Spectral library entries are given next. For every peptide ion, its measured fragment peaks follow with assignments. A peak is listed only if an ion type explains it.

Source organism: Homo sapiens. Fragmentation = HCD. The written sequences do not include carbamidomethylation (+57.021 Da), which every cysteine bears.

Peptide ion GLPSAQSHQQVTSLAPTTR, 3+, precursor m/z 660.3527
110.07,3.7 imm. H
143.12,60.2 a2
157.10,4.6 internal PS-CO
171.11,24.4 b2
185.09,20.5 internal PS
237.64,11.2 y4^2
384.19,10.0 internal PSAQ
457.24,8.5 y4-NH3
474.27,95.3 y4
545.31,65.1 y5
603.65,80.0 y17^3
603.98,100.0 y17^3 M+1
608.28,7.1 internal PSAQSH
658.39,30.0 y6
745.42,60.1 y7
777.40,8.6 y14^2
812.93,30.3 y15^2
846.47,89.1 y8
856.44,37.3 y16^2
904.97,80.8 y17^2
945.54,21.8 y9
1201.67,11.1 y11
Match confidence: 0.99

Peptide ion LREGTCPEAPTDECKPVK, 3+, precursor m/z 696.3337
129.10,76.5 y1-H2O
130.09,19.5 y1-NH3
133.04,35.5 imm. C(cam)
147.11,34.9 y1
169.13,10.5 internal PV-CO
171.11,14.9 internal PT-CO
197.13,5.7 internal PV
199.11,40.1 internal PT
217.08,10.7 internal TD
227.10,67.2 internal PE
253.17,13.1 b2-NH3
270.19,10.8 b2
289.13,21.9 internal CK
298.14,15.1 internal PEA
314.13,12.0 internal PTD
343.23,24.2 y3
350.17,5.3 b6-H2O^2
359.17,14.1 b6^2
443.18,15.1 internal PTDE
471.33,9.2 y4
472.22,16.8 b8^2
507.74,16.7 b9^2
537.27,91.2 y9^2
539.29,5.2 b5-H2O
557.30,18.7 b5
572.79,21.5 y10^2
603.21,12.7 internal PTDEC
631.36,12.2 y5
685.83,5.7 y12^2
689.34,24.5 a6
717.34,100.0 b6
731.30,18.9 internal PTDECK
760.40,11.2 y6
875.43,19.2 y7
915.44,25.0 a8
943.44,65.7 b8
976.48,27.0 y8
986.48,20.7 a9
987.48,23.1 a9 M+1
1014.47,48.6 b9
1073.53,78.0 y9
1144.56,16.2 y10
Match confidence: 0.99

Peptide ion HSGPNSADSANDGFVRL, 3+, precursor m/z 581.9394
110.07,100.0 imm. H
120.08,69.7 imm. F
225.10,27.4 b2
281.62,26.5 b6-H2O^2
288.20,30.0 y2
299.14,28.4 internal PNS
387.27,20.3 y3
493.22,31.4 b5
534.34,17.2 y4
562.24,33.3 b6-H2O
580.24,32.2 b6
591.36,68.4 y5
706.39,36.6 y6
766.31,34.7 b8
803.40,19.7 y7-NH3
820.44,56.2 y7
835.33,24.4 b9-H2O
Match confidence: 0.99

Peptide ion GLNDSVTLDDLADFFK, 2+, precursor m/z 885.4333
120.08,44.3 imm. F
129.10,24.7 y1-H2O
130.09,12.8 y1-NH3
143.12,100.0 a2
147.11,35.7 y1
153.10,9.8 b2-H2O
171.11,11.5 b2
187.14,10.0 internal TL-CO
201.12,12.3 internal VT
215.14,8.1 internal TL
229.12,8.7 internal LD
230.08,57.0 internal ND
285.16,11.0 b3
294.18,45.2 y2
299.10,48.4 internal NDS-H2O
300.15,23.6 internal DLA
317.11,30.9 internal NDS
334.14,10.3 internal ADF
343.16,6.9 internal LND
344.14,13.9 internal LDD
400.19,11.6 b4
415.18,11.3 internal DDLA
441.25,49.1 y3
445.19,12.7 internal TLDD
556.28,36.4 y4
627.32,27.4 y5
740.39,35.5 y6
855.42,12.9 y7
970.45,35.2 y8
1184.58,42.8 y10
Match confidence: 0.99